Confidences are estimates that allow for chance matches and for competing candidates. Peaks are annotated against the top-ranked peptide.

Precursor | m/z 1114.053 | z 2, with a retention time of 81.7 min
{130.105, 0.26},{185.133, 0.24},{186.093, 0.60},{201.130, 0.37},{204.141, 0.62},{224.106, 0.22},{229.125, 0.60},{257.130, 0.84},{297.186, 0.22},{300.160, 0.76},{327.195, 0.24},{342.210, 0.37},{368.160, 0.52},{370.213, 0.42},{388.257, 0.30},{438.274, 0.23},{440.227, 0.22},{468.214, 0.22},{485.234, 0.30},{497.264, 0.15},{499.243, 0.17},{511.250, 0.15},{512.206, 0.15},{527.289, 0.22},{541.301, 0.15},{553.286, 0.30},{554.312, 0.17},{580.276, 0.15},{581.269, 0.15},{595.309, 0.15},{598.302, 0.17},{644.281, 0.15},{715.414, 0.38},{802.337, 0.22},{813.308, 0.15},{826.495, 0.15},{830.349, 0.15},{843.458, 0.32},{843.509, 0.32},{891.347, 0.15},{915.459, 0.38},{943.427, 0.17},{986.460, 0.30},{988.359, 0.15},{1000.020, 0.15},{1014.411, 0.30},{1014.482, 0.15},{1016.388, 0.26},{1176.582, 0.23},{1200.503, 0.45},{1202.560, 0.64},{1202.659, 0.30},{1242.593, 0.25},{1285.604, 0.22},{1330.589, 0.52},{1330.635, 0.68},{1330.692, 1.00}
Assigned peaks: a2 201.130, y2 204.141, b2 229.125, int(AGQ) 257.130, b3 300.160, int(AGQI) 370.213, y4 388.257, b5-NH3 468.214, b5 485.234, y11-NH3 2+ 580.276, b6 598.302, int(PSMDRG) 644.281, y8-NH3 826.495, y8 843.509, y20 2+ 1000.020, y11 1176.582, y13 1330.692
Ranking:
  VEAGQIIADGPSMDRGELALGK, probable
Elemental formula: C94H159N27O33S | Share of listed intensity explained: 38% | Bond coverage: 9 of 21 | Organism: Helicobacter pylori | Observed mass: 2226.091 Da

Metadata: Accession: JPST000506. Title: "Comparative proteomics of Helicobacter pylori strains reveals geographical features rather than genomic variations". Sample conditions: organism: Helicobacter pylori. Digestion of the proteins employed trypsin.